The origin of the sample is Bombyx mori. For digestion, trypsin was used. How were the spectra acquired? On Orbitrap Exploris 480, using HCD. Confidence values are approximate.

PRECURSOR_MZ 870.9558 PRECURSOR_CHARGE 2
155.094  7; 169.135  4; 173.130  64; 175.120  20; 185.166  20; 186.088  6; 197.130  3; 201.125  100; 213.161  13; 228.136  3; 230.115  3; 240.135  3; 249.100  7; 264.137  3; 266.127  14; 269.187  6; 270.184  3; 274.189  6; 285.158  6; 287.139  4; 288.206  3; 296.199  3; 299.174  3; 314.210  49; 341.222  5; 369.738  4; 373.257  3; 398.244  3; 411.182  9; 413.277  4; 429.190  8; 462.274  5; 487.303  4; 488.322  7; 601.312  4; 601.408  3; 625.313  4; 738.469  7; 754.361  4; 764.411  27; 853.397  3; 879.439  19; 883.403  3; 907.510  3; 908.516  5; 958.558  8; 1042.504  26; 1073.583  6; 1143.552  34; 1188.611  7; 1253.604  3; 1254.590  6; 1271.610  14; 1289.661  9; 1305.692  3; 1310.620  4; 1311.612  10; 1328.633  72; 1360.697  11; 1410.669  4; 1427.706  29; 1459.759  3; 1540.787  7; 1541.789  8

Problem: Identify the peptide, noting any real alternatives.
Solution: TVIVGQTYDYNNVVR - 99%

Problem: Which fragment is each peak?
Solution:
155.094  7 unassigned; 169.135  4 unassigned; 173.130  64 a2; 175.120  20 y1; 185.166  20 internal VI-CO; 186.088  6 internal GQ; 197.130  3 unassigned; 201.125  100 b2; 213.161  13 internal VI; 228.136  3 unassigned; 230.115  3 internal QT; 240.135  3 unassigned; 249.100  7 unassigned; 264.137  3 unassigned; 266.127  14 unassigned; 269.187  6 unassigned; 270.184  3 internal IVG; 274.189  6 y2; 285.158  6 internal VGQ; 287.139  4 internal GQT; 288.206  3 unassigned; 296.199  3 b3-H2O; 299.174  3 unassigned; 314.210  49 b3; 341.222  5 unassigned; 369.738  4 unassigned; 373.257  3 y3; 398.244  3 internal IVGQ; 411.182  9 unassigned; 413.277  4 b4; 429.190  8 unassigned; 462.274  5 unassigned; 487.303  4 y4; 488.322  7 unassigned; 601.312  4 unassigned; 601.408  3 unassigned; 625.313  4 unassigned; 738.469  7 unassigned; 754.361  4 unassigned; 764.411  27 y6; 853.397  3 unassigned; 879.439  19 y7; 883.403  3 unassigned; 907.510  3 unassigned; 908.516  5 unassigned; 958.558  8 unassigned; 1042.504  26 y8; 1073.583  6 unassigned; 1143.552  34 y9; 1188.611  7 unassigned; 1253.604  3 y10-H2O; 1254.590  6 unassigned; 1271.610  14 y10; 1289.661  9 unassigned; 1305.692  3 unassigned; 1310.620  4 y11-H2O; 1311.612  10 y11-NH3; 1328.633  72 y11; 1360.697  11 unassigned; 1410.669  4 y12-NH3; 1427.706  29 y12; 1459.759  3 unassigned; 1540.787  7 y13; 1541.789  8 y13 isotope

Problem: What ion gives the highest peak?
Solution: Ion b2 is the peak at m/z 201.125: the first 2 residues (TV), charge 1+.

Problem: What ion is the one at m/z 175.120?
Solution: m/z 175.120 represents y1, namely the last residue (R), charge 1+.

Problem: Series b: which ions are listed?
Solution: b2, b3 and b4.

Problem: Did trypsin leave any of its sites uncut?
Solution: It has none.